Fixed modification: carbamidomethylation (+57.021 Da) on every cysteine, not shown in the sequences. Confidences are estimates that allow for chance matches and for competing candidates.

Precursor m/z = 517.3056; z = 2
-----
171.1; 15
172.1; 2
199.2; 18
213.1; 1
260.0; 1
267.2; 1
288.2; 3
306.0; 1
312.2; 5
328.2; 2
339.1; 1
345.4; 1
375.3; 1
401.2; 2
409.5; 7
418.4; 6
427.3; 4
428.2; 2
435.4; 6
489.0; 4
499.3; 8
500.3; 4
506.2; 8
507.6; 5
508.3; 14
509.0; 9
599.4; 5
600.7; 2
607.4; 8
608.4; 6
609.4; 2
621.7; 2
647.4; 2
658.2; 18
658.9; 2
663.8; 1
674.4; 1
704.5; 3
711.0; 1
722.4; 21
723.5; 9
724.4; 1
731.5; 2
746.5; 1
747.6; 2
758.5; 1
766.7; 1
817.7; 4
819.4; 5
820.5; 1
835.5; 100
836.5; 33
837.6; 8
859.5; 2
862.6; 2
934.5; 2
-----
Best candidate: VVLDTAFLR
Probability correct: 0.50
Lower-ranked matches: VVLDTAFIR (prob. 0.50)
Measured neutral mass: 1032.597 Da
Peak identities under the best match:
- 288.2: y2
- 435.4: y3
- 506.2: y4
- 607.4: y5
- 722.4: y6
- 835.5: y7
- 199.2: b2
- 312.2: b3
- 427.3: b4
- 599.4: b6
- 746.5: b7
- 859.5: b8
- 704.5: y6-18
- 171.1: a2
- 508.3: precursor-18^2
- 723.5: y6 iso1
- 836.5: y7 iso1

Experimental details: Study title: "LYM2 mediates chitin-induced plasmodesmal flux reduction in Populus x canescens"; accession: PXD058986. In terms of species, the sample is from Populus tremula x Populus alba. Conditions of this sample: strain: INRA 717-1B4; material: leaf; extract: chitin bead affinity pull-down, SDS-PAGE gel slice in-gel tryptic digest. Peptides were produced with trypsin as the protease. Instrument for these spectra: LTQ Orbitrap Velos. MS2 resolution: low (0.5 m/z tolerance).